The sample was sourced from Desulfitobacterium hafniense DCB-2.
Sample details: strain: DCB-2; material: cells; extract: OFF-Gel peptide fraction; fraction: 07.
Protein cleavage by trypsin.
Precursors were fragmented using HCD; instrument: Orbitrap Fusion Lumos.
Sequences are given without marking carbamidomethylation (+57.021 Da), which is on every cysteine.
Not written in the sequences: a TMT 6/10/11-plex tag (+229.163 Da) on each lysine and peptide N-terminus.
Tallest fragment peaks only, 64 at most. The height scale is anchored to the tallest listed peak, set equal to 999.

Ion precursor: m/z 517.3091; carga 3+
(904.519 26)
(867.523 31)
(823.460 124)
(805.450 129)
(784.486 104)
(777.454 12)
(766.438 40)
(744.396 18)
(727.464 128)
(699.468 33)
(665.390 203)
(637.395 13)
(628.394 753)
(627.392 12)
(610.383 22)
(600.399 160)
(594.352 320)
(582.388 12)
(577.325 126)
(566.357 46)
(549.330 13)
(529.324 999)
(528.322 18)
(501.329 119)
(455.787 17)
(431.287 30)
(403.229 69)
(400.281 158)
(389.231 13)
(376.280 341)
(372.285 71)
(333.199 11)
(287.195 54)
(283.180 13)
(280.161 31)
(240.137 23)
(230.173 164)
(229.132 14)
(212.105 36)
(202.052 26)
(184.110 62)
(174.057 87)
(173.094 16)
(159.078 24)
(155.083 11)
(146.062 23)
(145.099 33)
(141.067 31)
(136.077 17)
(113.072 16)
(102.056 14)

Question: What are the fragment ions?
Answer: 102.056 = immonium E; 141.067 = internal GT-H2O; 145.099 = internal TA-CO; 155.083 = internal TA-H2O; 159.078 = internal GT; 173.094 = internal TA; 230.173 = whole tag; 287.195 = b1; 333.199 = y3++; 372.285 = a2; 376.280 = y1; 400.281 = b2; 403.229 = y5-H2O++; 501.329 = a3; 529.324 = b3; 577.325 = y2-NH3; 594.352 = y2; 600.399 = a4; 610.383 = b4-H2O; 628.394 = b4; 665.390 = y3; 699.468 = a5; 727.464 = b5; 766.438 = y4; 784.486 = b6; 805.450 = y5-H2O; 823.460 = y5; 867.523 = b7-H2O; 904.519 = y6-H2O

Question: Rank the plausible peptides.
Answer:
* GIEVVGTAW(diox)K	90%

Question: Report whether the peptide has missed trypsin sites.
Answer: No.

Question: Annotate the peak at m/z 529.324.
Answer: m/z 529.324 is assigned as b3, that is, the first 3 residues (GIE), charge 1+.

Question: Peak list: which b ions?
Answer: b1, b2, b3, b4, b5 and b6.

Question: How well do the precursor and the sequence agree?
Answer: m/z (calc) = 517.3045; error = +8.8 ppm.